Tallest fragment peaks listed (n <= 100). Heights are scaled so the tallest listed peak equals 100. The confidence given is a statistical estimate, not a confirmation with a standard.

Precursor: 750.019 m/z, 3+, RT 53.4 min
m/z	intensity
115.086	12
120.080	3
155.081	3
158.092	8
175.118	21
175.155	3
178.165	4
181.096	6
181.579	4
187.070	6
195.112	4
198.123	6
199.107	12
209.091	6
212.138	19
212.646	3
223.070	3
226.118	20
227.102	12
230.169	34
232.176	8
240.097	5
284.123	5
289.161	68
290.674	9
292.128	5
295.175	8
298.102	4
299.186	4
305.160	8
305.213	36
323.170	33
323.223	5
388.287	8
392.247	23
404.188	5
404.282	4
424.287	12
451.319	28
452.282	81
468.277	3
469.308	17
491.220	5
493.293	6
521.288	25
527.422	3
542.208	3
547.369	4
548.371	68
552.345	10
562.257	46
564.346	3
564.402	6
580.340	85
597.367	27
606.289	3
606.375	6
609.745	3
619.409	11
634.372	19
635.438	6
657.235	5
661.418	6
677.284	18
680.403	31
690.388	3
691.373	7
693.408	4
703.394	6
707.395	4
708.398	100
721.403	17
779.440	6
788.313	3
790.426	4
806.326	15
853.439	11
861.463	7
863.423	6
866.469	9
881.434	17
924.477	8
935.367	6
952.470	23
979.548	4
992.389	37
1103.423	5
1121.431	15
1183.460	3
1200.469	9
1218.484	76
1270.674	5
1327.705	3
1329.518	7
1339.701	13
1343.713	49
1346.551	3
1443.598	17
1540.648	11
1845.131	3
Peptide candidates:
  (tmtpro)-FQQPPQPEGEEDASDGGR	high, 99%
Chemical formula: C88[13C]7H143N25[15N]2O36
Calculated mass: 2247.0365 Da
Share of listed intensity explained: 58%
Backbone bonds with an ion: 16 of 17
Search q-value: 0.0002
Protein's organism: Mus musculus
Precursor neutral mass: 2247.035 Da
Order not shown by the fragments: none
Assigned peaks:
| m/z | ion |
|---|---|
| 120.080 | Imm-F |
| 158.092 | y1-NH3 |
| 175.118 | y1 |
| 187.070 | int EG |
| 195.112 | int PP |
| 198.123 | int QP-CO |
| 199.107 | int PE-CO |
| 209.091 | int PE-H2O |
| 226.118 | int QP |
| 227.102 | int PE |
| 284.123 | int PEG |
| 289.161 | y3 |
| 305.213 | cleaved tag |
| 323.170 | int QPP |
| 404.188 | y4 |
| 424.287 | a1 |
| 452.282 | b1 |
| 491.220 | y5 |
| 542.208 | int PEGEE |
| 552.345 | a2 |
| 562.257 | y6 |
| 580.340 | b2 |
| 606.289 | int PPQPEG |
| 609.745 | y12++ |
| 657.235 | int PEGEED |
| 677.284 | y7 |
| 680.403 | a3 |
| 690.388 | b3-H2O |
| 691.373 | b3-NH3 |
| 708.398 | b3 |
| 788.313 | y8-H2O |
| 806.326 | y8 |
| 935.367 | y9 |
| 992.389 | y10 |
| 1103.423 | y11-H2O |
| 1121.431 | y11 |
| 1200.469 | y12-H2O |
| 1218.484 | y12 |
| 1329.518 | y13-NH3 |
| 1346.551 | y13 |
| 1443.598 | y14 |
| 1540.648 | y15 |

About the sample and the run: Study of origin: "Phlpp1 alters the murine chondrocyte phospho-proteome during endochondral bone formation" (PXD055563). Sample: Mus musculus. Sample details: material: chondrocytes; extract: total protein (unenriched); fraction: 03. Digest: trypsin. Note that the instrument was Orbitrap Fusion Lumos.